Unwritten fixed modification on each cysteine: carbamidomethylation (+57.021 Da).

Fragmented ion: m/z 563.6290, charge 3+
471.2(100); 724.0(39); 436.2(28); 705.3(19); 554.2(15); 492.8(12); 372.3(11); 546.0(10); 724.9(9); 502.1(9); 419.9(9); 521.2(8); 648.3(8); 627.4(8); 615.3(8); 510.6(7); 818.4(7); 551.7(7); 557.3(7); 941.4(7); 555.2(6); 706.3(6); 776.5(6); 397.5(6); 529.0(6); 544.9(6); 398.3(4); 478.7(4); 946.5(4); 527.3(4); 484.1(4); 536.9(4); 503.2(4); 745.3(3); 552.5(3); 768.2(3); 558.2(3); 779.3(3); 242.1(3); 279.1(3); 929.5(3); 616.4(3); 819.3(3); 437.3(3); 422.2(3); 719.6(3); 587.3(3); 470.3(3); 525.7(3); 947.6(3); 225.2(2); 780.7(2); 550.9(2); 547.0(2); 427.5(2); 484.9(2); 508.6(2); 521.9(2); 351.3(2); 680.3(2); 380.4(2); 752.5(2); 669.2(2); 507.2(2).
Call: HNIHIQQLGPDTSTK, 0.99
Mass error: +0.6 ppm; Explained intensity: 32%; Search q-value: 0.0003; Measured neutral mass: 1687.865 Da; Order not shown by the fragments: N2-H4, P10-D11, T12-K15
Fragment assignments: 372.3 b6++, 436.2 y4+, 437.3 y4+ isotope, 492.8 b8++, 502.1 b4+, 503.2 b4+ isotope, 521.2 b9++, 615.3 b5+, 616.4 b5+ isotope, 627.4 b11++, 648.3 y6+, 705.3 y7+, 706.3 y7+ isotope, 776.5 y14++, 818.4 y8+, 819.3 y8+ isotope, 946.5 y9+, 947.6 y9+ isotope

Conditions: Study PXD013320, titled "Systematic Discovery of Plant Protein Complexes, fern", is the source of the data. Derived from Ceratopteris richardii. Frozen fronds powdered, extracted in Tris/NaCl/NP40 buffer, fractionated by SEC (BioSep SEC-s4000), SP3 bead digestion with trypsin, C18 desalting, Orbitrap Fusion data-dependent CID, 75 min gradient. Sample conditions: run type: fraction series; material: frond extract; extract: native extract, size exclusion chromatography. Digestion of the proteins employed trypsin. The instrument was Orbitrap Fusion. Expect fragment mass errors of up to 0.5 m/z.